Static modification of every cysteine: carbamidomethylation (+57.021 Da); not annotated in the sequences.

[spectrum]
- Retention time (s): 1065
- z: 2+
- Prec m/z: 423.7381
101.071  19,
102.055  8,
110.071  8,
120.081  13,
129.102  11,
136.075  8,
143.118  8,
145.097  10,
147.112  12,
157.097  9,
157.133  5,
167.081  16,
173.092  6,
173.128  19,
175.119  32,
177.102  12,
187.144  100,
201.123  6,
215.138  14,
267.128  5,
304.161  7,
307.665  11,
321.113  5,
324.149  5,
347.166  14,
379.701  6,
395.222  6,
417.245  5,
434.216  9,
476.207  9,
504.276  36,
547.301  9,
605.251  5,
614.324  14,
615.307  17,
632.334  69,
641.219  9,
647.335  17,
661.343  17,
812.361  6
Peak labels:
175.119,y1
304.161,y2
417.245,y3
504.276,y4
632.334,y5
215.138,b2
614.324,y5-H2O
615.307,y5-NH3
307.665,y5-H2O²⁺
187.144,a2
173.128,internal SI-CO
201.123,internal SI
101.071,immonium Q
102.055,immonium E
Proposed peptide: TLQSIER
Reliability: firm, 99%
Mods: none | Molecular formula: C35H63N11O13 | Calculated mass: 845.4607 Da | Precursor mass error: +1.1 ppm | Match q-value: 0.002 | Order not fixed by the main ion series: T1-L2

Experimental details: Taxonomy: Actinia fragacea. The sample: material: nematocysts; extract: SDT buffer protein extract, trypsin digest. Peptides were generated by digestion with trypsin. Instrument used: Q Exactive HF.